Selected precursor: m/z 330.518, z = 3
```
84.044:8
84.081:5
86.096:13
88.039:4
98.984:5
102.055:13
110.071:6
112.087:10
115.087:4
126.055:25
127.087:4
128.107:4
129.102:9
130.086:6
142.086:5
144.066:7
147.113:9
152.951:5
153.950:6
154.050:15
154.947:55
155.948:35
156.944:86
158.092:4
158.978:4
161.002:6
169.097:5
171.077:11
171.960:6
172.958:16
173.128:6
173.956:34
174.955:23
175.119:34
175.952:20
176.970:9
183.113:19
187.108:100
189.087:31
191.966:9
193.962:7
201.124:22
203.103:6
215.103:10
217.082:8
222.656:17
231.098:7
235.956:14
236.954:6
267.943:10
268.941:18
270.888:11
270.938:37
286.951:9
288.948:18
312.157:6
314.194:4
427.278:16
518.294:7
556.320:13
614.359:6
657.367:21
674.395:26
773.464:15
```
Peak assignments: 175.12 [y1], 222.66 [y3++], 674.40 [y5], 773.46 [y6], 217.08 [b2], 158.09 [y1-NH3], 314.19 [y2-NH3], 427.28 [y3-NH3], 556.32 [y4-NH3], 657.37 [y5-NH3], 189.09 [a2], 84.04 [Imm-E-H2O], 86.10 [Imm-L/I], 102.06 [Imm-E], 112.09 [Imm-R-NH3]
Ranked matches:
1. SEVTELRR (prob. 0.98)
Modified residues: none
Formula: C40H72N14O15
Calculated monoisotopic mass: 988.5302 Da
Cleavages seen: 4 of 7
Protein match: Keratin, type I cytoskeletal 16 (KRT16, P08779)
Location: 331-338
Observed mass: 988.532 Da
Stretches of unproven order: S1-E2, T4-E5, L6-R7

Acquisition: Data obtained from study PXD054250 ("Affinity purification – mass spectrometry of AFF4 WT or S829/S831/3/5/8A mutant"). The specimen is from Homo sapiens. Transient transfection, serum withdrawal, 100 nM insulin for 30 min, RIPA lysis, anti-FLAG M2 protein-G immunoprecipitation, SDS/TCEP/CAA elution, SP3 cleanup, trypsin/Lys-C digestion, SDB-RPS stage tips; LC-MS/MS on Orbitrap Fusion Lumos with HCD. Sample details: strain: HEK293T; material: cells; treatment: insulin; dose: 100 nM; time: 30 min; extract: anti-FLAG immunoprecipitation. Protease for the digest: trypsin. Measured on Orbitrap Fusion Lumos. These are deconvoluted peaks, so an ion of higher charge, the precursor included, can appear at its 1+ m/z.